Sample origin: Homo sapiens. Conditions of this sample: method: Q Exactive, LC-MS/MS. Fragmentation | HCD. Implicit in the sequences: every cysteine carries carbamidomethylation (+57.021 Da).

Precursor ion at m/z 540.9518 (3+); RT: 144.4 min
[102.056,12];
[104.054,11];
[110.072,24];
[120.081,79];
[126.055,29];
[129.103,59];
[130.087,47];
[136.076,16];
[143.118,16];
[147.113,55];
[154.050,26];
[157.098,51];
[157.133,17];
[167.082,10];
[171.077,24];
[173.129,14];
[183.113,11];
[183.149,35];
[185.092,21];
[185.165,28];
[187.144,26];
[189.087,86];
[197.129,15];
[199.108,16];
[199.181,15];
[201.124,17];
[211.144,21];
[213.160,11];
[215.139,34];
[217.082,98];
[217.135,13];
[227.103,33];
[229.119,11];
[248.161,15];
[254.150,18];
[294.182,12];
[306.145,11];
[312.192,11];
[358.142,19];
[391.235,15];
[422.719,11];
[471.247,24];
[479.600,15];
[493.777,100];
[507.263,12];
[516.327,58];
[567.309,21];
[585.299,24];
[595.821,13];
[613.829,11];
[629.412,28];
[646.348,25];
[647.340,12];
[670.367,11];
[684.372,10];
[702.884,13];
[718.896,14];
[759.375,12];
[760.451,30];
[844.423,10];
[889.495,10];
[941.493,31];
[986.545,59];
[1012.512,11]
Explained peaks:
102.056	imm E
104.054	imm M
120.081	imm F
129.103	y1-H2O
130.087	y1-NH3
147.113	y1
187.144	int. LT-CO
189.087	a2
197.129	int. LT-H2O
199.108	int. PE-CO
215.139	int. LT
217.082	b2
227.103	int. PE
306.145	int. TGF
358.142	int. PEM
493.777	y9++
516.327	y5
567.309	y10++
595.821	y11++
629.412	y6
646.348	y12++
702.884	y13++
760.451	y7
889.495	y8
986.545	y9
Leading candidate: SELTGFPEMLGGRVK (very strong, 99%)
Modified residues: none | Chemical formula: C71H117N19O22S | Theoretical neutral mass: 1619.8341 Da | Precursor mass error: -0.3 ppm | Cleavages seen: 10 of 14 | Protein: Bifunctional purine biosynthesis protein ATIC (ATIC, P31939) | Protein positions: 52-66 | Precursor neutral mass: 1619.834 Da | Order taken from the database: S1-E2, G11-V14